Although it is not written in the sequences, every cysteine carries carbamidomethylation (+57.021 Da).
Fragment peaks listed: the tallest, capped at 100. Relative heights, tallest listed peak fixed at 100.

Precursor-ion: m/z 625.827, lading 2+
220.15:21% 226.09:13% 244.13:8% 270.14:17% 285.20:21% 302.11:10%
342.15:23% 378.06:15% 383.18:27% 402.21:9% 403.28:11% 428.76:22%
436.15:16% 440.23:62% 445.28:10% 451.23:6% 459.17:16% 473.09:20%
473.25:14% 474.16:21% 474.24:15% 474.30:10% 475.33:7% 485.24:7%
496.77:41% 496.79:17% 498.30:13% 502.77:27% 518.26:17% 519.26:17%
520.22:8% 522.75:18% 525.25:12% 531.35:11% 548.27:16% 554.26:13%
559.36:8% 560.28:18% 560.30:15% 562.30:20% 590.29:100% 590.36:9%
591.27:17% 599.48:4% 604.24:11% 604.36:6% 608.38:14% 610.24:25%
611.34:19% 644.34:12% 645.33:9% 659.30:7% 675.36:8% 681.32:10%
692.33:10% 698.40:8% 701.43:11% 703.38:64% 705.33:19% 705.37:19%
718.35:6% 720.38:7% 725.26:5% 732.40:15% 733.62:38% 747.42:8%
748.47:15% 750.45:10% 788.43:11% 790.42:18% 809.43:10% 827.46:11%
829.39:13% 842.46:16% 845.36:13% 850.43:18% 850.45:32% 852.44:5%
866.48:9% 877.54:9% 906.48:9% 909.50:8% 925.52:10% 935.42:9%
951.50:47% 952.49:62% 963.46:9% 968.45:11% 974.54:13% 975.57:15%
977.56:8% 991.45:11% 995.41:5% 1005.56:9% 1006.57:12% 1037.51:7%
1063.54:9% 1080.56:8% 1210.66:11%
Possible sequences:
- GLETFLADWAK: 0.99
Molecular formula: C59H87N13O17
Monoisotopic mass: 1249.6343 Da
Cleavages seen: 5 of 10
Source protein: Probable transaldolase (tal, Q57B82)
Residues: 201-211
Organism: Brucella abortus
Precursor neutral mass: 1249.639 Da
Order taken from the database: G1-E3, D8-K11
Fragment ions: 519.26 y4 | 548.27 b5 | 590.29 y5 | 703.38 y6 | 732.40 b7 | 850.45 y7 | 951.50 y8

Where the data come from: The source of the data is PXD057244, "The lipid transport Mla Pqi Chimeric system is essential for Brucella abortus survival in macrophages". Taxonomy: Brucella abortus. The enzyme used for digestion was trypsin. Spectrometer: timsTOF Pro.